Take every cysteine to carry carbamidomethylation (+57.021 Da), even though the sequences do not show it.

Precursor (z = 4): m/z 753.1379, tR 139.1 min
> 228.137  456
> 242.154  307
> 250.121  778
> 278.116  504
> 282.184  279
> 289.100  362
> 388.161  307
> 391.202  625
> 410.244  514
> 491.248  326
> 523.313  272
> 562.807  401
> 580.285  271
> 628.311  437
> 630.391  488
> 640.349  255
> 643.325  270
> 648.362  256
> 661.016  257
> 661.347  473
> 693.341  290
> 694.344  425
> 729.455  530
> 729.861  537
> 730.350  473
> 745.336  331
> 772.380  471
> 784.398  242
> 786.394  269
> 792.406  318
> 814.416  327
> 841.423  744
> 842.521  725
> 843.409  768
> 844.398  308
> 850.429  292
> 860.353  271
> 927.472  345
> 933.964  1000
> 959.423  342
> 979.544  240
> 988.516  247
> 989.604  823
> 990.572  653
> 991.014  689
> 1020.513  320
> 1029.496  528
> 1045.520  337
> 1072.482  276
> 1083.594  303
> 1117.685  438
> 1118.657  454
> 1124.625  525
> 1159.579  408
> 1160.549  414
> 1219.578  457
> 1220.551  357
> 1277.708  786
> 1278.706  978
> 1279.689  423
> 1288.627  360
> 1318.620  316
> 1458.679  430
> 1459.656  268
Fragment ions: y4 at 491.248 | y5 +H at 628.311 | y7 +GV at 784.398 | y8 +G at 841.423 | y10 +GF at 1045.520 | y11 +N at 1159.579 | y11²⁺ at 580.285 | y12 +E at 1288.627 | y13²⁺ +V at 694.344 | y14 +A at 1458.679 | y14²⁺ at 729.861 | y15²⁺ +I at 786.394 | y16²⁺ +Q at 850.429 | y19²⁺ +PAL at 991.014 | y19³⁺ at 661.016 | b3 +AGV at 228.137 | b4 +C at 388.161 | b7 +AAL at 643.325 | b8 +E at 772.380 | b9 +A at 843.409 | b10 +W at 1029.496 | y18-NH3²⁺ at 933.964 | internal-PAL at 282.184 | internal-PALQ at 410.244 | y19³⁺ iso1 at 661.347
Candidate: AGVCAALEAWPALQIAVENGFGGVHSQEK
Posterior probability: 99%
Formula: C133H205N37O41S
Calculated monoisotopic mass: 3008.4814 Da
Error: +13.6 ppm
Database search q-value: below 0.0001
Source protein: Pre-rRNA-processing protein TSR2 homolog (TSR2, Q969E8)
Organism: Homo sapiens
Observed mass: 3008.522 Da
Probable co-eluting peptide: NICQFLVEIGLAK, charge 2, m/z 752.92; its peaks: y6 at 630.391 | y7 at 729.455 | y9 at 989.604 | y11 at 1277.708

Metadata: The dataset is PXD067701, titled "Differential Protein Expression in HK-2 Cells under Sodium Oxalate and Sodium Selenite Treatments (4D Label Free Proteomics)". Species: Homo sapiens. Experimental condition: strain: HK-2; material: cells. The peptides come from proteins digested with trypsin. These are HCD spectra acquired on Q Exactive.